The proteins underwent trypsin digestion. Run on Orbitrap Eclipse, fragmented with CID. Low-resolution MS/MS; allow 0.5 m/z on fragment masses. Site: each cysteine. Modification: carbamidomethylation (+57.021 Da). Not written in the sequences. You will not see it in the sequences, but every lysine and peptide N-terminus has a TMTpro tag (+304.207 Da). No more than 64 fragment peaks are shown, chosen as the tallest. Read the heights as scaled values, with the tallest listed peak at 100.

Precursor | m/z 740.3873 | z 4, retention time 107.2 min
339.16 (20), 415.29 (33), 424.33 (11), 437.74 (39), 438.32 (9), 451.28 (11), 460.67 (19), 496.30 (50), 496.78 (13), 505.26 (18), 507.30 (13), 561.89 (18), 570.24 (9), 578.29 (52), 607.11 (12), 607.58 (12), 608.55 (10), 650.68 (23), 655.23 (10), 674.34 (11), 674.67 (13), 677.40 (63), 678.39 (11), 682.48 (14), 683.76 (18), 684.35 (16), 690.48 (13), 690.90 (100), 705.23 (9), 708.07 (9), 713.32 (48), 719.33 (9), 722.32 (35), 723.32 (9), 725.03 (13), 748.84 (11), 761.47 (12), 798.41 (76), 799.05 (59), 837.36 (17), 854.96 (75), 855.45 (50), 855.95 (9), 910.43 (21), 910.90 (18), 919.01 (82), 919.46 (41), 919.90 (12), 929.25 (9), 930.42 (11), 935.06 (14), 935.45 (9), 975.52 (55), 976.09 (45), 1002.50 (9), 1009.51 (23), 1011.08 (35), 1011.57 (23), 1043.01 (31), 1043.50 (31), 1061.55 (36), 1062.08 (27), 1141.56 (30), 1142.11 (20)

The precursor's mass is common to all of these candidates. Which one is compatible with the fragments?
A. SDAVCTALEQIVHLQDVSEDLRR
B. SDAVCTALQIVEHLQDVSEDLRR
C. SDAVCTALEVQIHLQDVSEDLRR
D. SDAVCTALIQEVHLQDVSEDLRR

The answer is B, SDAVCTALQIVEHLQDVSEDLRR. b and y ions matched in the spectrum: 20 for A, 23 for B, 20 for C and 20 for D.

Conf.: 99%
Marked peaks:
mz,ion
919.01,y15²⁺
798.41,y13²⁺
854.96,y14²⁺
677.40,b4
975.52,y16²⁺
578.29,b3
437.74,y7²⁺
1061.55,y18²⁺
1011.08,y17²⁺
1043.50,b16²⁺
1141.56,y19²⁺
1009.51,b7
837.36,b5
684.35,y11²⁺
674.67,y17³⁺
507.30,b2
678.39,b4 M+1
748.84,y12²⁺